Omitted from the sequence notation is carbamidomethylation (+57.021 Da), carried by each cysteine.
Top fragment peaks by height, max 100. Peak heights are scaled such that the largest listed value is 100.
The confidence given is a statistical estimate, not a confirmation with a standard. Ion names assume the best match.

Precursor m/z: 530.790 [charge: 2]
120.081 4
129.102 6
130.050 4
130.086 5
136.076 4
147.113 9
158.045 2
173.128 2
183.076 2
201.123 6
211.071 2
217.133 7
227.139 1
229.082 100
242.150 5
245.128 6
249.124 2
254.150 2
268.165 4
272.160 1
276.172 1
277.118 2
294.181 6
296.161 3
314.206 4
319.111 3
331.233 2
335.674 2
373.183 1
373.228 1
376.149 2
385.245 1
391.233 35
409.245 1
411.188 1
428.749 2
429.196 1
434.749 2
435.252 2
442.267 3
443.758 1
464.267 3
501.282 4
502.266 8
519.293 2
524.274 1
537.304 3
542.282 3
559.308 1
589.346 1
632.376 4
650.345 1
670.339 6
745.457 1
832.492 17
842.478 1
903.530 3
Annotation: y1 +K = 147.113, y2 +F = 294.181, y3 +P = 391.233, y4 +Q = 519.293, y5 +L = 632.376, y6 +L = 745.457, y7 +S = 832.492, y8 +A = 903.530, b1 +(+42.01)-D = 158.045, b2 +A = 229.082, b4 +SL = 429.196, b5 +L = 542.282, b6 +Q = 670.339, y1-H2O = 129.102, y1-NH3 = 130.086, y2-H2O = 276.172, y4-H2O = 501.282, y4-NH3 = 502.266, y8-NH3²⁺ = 443.758, b2-H2O = 211.071, b4-H2O = 411.188, b5-H2O = 524.274, a1 = 130.050, int SL-CO = 173.128, int SL = 201.123, int PF-CO = 217.133, int LQ = 242.150, int PF = 245.128, int ASL-H2O = 254.150, int ASL = 272.160, int SLL = 314.206, int ASLL = 385.245, int SLLQ = 442.267, imm F = 120.081
Peptide: (+42.01)-DASLLQPFK
Assignment confidence: 90%
Competing matches: nothing close
Formula: C49H77N11O15
Theoretical neutral mass: 1059.5601 Da
Intensity explained: 85%
Cleavages seen: 8 of 8
Source protein: NAD kinase (NADK, O95544)
Neutral mass: 1059.565 Da
Order not shown by the fragments: none

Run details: This sample is of Homo sapiens origin. The peptides come from proteins digested with trypsin. Fragmented by HCD.